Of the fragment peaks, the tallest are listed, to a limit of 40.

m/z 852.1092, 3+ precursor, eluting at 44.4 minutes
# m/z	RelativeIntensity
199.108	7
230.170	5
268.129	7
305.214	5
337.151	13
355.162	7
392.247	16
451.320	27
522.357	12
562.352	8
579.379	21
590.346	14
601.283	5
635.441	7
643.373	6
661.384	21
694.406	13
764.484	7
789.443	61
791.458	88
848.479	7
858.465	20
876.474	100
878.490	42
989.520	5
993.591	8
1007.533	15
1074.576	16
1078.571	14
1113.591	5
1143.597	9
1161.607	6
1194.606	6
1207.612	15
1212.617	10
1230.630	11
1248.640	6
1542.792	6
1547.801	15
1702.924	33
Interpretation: [TMTpro]-SPTAQSPTSSVEAESPDQK[TMTpro] (prob. 0.99)
Modified residues: a TMTpro tag on the N-terminus and a TMTpro tag on K19 | Formula: C95[13C]14H178N24[15N]4O41 | Calculated mass: 2553.3055 Da | Matched intensity: 82% | Protein: GRAM domain-containing protein 2B (Gramd2b, Q5FVG8) | Residues: 57-75 | Species: Rattus norvegicus | Precursor neutral mass: 2553.306 Da | Residues whose order the peaks leave open: P2-T3, P7-T8
Peak labels: b(6) (876.47) | y(4) (791.46) | b(5) (789.44) | y(5) (878.49) | y(1) (451.32) | b(4) (661.38) | y(2) (579.38) | b(6)-H2O (858.47) | b(1) (392.25) | b(8) (1074.58) | y(6) (1007.53) | y(8) (1207.61) | b(13) (1547.80) | b(3) (590.35) | y(7) (1078.57) | y(3) (694.41) | b(10)-H2O (1230.63) | b(9)-H2O (1143.60) | a(3) (562.35) | a(6) (848.48) | internal PT (199.11) | b(4)-H2O (643.37) | b(10) (1248.64) | b(9) (1161.61) | y(6)-H2O (989.52) | tag ion (305.21) | internal PTSSVE (601.28)

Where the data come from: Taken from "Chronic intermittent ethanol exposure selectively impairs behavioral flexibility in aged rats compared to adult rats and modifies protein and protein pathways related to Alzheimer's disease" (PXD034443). The sample was sourced from Rattus norvegicus. Sample conditions: material: hippocampus; time: young adult (8 weeks old at start); tmt mix: ethanol gavage and water gavage rats; fraction: 14. Proteins were digested with trypsin. The instrument used was Q Exactive HF.